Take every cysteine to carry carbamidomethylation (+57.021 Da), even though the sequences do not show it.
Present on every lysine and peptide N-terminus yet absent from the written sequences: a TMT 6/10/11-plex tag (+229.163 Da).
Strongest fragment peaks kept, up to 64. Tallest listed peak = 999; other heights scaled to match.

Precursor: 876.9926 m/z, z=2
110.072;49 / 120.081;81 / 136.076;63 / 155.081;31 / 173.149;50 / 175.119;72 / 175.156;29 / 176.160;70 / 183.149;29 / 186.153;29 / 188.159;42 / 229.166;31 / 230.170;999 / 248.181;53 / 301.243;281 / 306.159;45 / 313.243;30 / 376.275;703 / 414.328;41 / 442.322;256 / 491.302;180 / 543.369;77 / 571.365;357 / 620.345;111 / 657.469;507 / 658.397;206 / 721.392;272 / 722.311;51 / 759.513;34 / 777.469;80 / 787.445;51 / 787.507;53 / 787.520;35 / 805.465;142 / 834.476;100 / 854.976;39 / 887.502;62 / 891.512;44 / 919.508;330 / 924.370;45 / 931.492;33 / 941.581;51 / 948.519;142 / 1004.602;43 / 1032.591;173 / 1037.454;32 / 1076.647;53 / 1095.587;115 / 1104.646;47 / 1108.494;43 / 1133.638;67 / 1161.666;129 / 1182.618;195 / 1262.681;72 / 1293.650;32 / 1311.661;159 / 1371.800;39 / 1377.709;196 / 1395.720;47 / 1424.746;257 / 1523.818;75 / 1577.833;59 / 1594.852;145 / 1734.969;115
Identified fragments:
y1 376.275
y2 491.302
y3 620.345
y4 721.392
y5 834.476
y6 948.519
y7 1095.587
y8 1182.618
y9 1311.661
y10 1424.746
b2 442.322
b3 571.365
b4 658.397
b5 805.465
b6 919.508
b7 1032.591
b8 1133.638
b9 1262.681
b10 1377.709
y6-NH3 931.492
y9-H2O 1293.650
a1 301.243
a2 414.328
a3 543.369
a5 777.469
a6 891.512
a7 1004.602
imm(F) 120.081
cleaved tag 230.170
Best hit: VLESFNITEDK [0.99]
PTMs: only the fixed ones | Elemental formula: C73[13C]8H131N15[15N]2O25 | Mass error: -0.3 ppm | Share of listed intensity explained: 71% | Bond coverage: 10 of 10 | Source protein: ATP-dependent Clp protease ATP-binding subunit ClpC (clpC, Q99W78) | Residues: 49-59 | Taxon: Staphylococcus aureus

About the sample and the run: Sample species: Staphylococcus aureus. Conditions of this sample: tmt mix: ticagrelor doses and temperatures (2D thermal proteome profiling). The enzyme used for digestion was trypsin. Mass spectrometer: Q Exactive.